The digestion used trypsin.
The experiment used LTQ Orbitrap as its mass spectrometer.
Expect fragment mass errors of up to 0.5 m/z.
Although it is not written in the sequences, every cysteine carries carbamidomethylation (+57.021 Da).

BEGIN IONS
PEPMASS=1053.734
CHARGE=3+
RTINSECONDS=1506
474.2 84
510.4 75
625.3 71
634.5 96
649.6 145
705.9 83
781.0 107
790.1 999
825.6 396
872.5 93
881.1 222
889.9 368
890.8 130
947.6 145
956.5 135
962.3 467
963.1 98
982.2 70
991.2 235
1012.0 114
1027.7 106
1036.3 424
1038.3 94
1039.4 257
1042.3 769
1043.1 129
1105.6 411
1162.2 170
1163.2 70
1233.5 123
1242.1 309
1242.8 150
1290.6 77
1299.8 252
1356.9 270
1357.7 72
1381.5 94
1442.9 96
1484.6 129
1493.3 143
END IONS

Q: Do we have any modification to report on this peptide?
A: Modifications to report: none.

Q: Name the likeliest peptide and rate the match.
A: CDGDNDCLDNSDEAPALCHQHTCPSDR
Estimated confidence: 0.99

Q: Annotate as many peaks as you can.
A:
ion	m/z
y4+	474.2
y5+ +C	634.5
y7+ +HT	872.5
y10++ +CHQ	649.6
y11++ +L	705.9
y13++ +PA	790.1
y14++ +A	825.6
y15++ +E	889.9
y16++ +D	947.6
y17++ +S	991.2
y19++ +DN	1105.6
y20++ +L	1162.2
y21++ +C	1242.1
y22++ +D	1299.8
y23++ +N	1356.9
y25++ +GD	1442.9
y25+++	962.3
b12+	1381.5
b18++	1012.0
b26++	1493.3
y13-H2O++	781.0
y15-H2O++	881.1
y22-H2O++	1290.6
y18-NH3++ or y18-H2O++	1039.4

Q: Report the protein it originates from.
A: Prolow-density lipoprotein receptor-related protein 1 (Lrp1, Q91ZX7), residues 874 to 900.

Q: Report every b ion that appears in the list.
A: b12, b18 and b26.